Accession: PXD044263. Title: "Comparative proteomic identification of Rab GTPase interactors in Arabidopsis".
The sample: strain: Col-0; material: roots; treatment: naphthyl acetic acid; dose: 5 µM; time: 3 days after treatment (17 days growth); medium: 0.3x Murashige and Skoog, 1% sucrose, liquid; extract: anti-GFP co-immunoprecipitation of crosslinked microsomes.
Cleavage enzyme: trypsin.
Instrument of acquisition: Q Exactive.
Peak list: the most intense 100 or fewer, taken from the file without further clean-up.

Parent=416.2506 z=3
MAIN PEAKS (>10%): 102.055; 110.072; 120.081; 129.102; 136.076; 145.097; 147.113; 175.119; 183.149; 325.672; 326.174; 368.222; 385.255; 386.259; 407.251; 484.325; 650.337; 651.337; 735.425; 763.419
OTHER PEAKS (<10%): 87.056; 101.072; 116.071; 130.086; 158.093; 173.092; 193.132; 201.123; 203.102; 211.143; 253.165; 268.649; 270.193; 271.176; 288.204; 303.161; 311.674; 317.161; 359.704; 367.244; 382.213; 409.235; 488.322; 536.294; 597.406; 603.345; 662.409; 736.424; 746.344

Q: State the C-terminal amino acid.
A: R, that is, arginine.

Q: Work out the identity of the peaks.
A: y1 +R (175.119), y2 +L (288.204), y3 +P (385.255), y3^2 (193.132), y4 +V (484.325), y5 +L (597.406), b2 +IR (270.193), b3 +H (407.251), b4 +E (536.294), b4^2 (268.649), b5 +N (650.337), b5^2 (325.672), b6 +L (763.419), b6^2 (382.213), y1-NH3 (158.093), y2-NH3 (271.176), y3-H2O (367.244), b2-NH3 (253.165), b5-NH3^2 (317.161), a6 (735.425), internal-PL-CO (183.149), internal-PL (211.143), Imm-N (87.056), Imm-E (102.055), Imm-H (110.072), b5^2 isotope (326.174), y3 isotope (386.259), b5 isotope (651.337), a6 isotope (736.424)

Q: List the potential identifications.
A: IRHENLVPLR
Posterior probability: 0.99

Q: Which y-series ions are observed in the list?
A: y1, y2, y3, y4 and y5.

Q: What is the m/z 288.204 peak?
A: The peak at m/z 288.204 belongs to y2, i.e. the last 2 residues (LR), charge 1+.

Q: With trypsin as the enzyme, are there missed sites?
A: Cleavage did not occur after R2; the total is 1.